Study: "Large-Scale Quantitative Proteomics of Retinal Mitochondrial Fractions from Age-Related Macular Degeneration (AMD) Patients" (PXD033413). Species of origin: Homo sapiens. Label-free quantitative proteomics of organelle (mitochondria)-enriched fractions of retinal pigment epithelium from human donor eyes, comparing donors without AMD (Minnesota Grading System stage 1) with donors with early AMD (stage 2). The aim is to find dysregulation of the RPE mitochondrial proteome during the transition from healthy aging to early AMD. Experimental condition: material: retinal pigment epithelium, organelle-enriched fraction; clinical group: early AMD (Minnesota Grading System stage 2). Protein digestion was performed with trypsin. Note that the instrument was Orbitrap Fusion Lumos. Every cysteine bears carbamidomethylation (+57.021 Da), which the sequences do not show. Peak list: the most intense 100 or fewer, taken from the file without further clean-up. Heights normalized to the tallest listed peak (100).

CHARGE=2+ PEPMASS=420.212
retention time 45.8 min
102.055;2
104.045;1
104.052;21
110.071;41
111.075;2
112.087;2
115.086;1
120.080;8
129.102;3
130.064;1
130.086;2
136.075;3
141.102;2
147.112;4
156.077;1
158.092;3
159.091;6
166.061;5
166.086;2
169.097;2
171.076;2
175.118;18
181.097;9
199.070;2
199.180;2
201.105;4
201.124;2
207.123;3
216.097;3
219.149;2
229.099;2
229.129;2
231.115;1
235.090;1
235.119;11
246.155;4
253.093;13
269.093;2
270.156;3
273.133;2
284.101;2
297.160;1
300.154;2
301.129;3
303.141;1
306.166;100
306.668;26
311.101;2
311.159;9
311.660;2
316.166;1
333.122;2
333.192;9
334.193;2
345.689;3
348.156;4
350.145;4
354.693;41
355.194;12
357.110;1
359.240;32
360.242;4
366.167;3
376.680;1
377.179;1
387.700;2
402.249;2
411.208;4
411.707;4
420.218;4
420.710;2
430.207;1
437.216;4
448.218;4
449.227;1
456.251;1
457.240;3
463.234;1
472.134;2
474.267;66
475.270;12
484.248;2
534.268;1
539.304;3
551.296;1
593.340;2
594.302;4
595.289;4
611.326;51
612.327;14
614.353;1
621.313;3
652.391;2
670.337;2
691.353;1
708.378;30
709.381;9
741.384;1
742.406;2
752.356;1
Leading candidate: MPHDLAR
Probability correct: 0.99
Not ruled out: none found
Molecular formula: C35H58N12O10S | Calculated mass: 838.4120 Da | Matched intensity: 78% | Source protein: Trifunctional enzyme subunit beta, mitochondrial (HADHB, P55084) | Location: 75-81 | Taxon: Homo sapiens
Ion assignments:
104.052,imm M
110.071,imm H
111.075,imm H M+1
112.087,imm R-NH3
158.092,y1-NH3+
175.118,y1+
201.105,a2+
207.123,internal-PH-CO
229.099,b2+
229.129,y2-NH3+
235.119,internal-PH
246.155,y2+
253.093,internal-HD
297.160,y5-H2O++
300.154,internal-DLA
306.166,y5++
306.668,y5++ M+1
345.689,y6-H2O++
350.145,internal-PHD
354.693,y6++
355.194,y6++ M+1
359.240,y3+
360.242,y3+ M+1
411.208,precursor-H2O++
411.707,precursor-H2O++ M+1
437.216,internal-HDLA
456.251,y4-H2O+
457.240,y4-NH3+
474.267,y4+
475.270,y4+ M+1
534.268,internal-PHDLA
594.302,y5-NH3+
611.326,y5+
612.327,y5+ M+1
691.353,y6-NH3+
708.378,y6+
709.381,y6+ M+1